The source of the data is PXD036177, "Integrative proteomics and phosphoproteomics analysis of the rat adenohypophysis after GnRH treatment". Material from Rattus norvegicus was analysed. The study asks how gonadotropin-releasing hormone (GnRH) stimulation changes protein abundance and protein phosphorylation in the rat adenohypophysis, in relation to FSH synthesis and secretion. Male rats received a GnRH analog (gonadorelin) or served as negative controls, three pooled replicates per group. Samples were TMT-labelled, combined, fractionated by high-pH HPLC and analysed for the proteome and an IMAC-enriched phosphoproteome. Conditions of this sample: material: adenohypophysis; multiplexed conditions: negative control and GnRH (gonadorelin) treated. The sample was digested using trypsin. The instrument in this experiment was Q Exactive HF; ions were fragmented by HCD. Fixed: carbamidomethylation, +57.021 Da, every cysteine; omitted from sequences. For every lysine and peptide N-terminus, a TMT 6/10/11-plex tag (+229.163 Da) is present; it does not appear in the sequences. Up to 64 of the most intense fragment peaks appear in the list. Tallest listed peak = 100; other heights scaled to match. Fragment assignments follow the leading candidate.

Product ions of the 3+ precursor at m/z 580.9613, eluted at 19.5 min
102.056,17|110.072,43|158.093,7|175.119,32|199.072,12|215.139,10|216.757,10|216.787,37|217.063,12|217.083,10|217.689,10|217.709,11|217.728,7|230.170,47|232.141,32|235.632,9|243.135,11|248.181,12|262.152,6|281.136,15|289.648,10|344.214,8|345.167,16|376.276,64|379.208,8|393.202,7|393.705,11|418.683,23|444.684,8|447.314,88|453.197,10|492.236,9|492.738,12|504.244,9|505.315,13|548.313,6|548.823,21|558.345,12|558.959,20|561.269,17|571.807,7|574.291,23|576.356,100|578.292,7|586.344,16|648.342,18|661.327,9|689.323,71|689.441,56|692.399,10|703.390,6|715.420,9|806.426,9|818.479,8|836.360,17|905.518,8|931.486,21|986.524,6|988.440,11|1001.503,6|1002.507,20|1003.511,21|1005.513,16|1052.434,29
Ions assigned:
y1 +K 376.28
y2 +A 447.31
y3 +E 576.36
y4 +I 689.44
y5 +E 818.48
y6 +S 905.52
b1 +N 344.21
b2 +C 504.24
b3 +G 561.27
b4 +Q 689.32
b5 +M(ox) 836.36
b7 +SE 1052.43
y3-H2O 558.35
b7-CH4SO 988.44
a4 661.33
imm E 102.06
cleaved tag 230.17
Interpretation: NCGQM(ox)SEIEAK (99%)
PTMs: oxidation on M5 | Chemical formula: C65[13C]8H123N17[15N]2O25S2 | Share of listed intensity explained: 47% | Bond coverage: 10 of 10 | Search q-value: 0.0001 | Source protein: Talin 1 (Tln1, G3V852) | Residues: 285-295 | Observed mass: 1739.862 Da